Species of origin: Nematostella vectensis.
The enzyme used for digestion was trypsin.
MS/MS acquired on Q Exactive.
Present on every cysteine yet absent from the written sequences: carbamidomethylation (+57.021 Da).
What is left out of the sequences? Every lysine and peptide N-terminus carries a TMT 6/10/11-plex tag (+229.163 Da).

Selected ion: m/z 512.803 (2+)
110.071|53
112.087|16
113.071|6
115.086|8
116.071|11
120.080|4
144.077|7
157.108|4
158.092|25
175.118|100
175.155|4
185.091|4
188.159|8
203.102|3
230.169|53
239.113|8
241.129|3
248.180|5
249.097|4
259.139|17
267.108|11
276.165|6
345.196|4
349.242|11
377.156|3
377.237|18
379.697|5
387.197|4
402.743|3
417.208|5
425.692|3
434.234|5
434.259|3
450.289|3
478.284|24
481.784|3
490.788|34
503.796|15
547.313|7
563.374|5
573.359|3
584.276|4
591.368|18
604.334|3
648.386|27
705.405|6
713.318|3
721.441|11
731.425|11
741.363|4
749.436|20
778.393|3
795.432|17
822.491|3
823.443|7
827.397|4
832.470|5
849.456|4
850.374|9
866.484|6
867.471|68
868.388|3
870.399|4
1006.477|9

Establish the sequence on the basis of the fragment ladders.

Precursor: m/z 512.803; charge: 2+; neutral mass: 1023.591 Da.

y ladder as read from the C-terminus, with water plus a proton (19.018) as the base:
y1 175.118: +156.100 = R
y2 276.165: +101.047 = T
y4 434.234: +158.069 = maybe A + S, or G + T; order not shown
y5 547.313: +113.079 = L/I
Delta (MH+ - last y): 477.29 = maybe F + T, after taking off the terminal +229.16; order not shown

b ladder as read from the N-terminus, with a proton (1.007) as the base:
b1 377.237: +376.230 = F with the terminal +229.16
b2 478.284: +101.047 = T
b3 591.368: +113.084 = L/I
b4 648.386: +57.018 = G
b5 749.436: +101.050 = T
Subtracting water and the last b ion from MH+: 257.15 = maybe R + T; order not shown

The peptide assignment is FTLGTTR, for which the calculated mass is 1023.592 Da. The ladders do not distinguish L from I.

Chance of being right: 99%
Matched peaks:
imm. R-NH3	112.087
imm. F	120.080
y1-H2O	157.108
y1-NH3	158.092
y1	175.118
int TT-H2O	185.091
int TT	203.102
whole tag	230.169
y2-NH3	259.139
y2	276.165
a1	349.242
b1	377.237
y4-NH3	417.208
y4	434.234
a2	450.289
b2	478.284
prec-H2O++	503.796
y5	547.313
a3	563.374
b3-H2O	573.359
b3	591.368
b4	648.386
a5	721.441
b5-H2O	731.425
b5	749.436
b6-H2O	832.470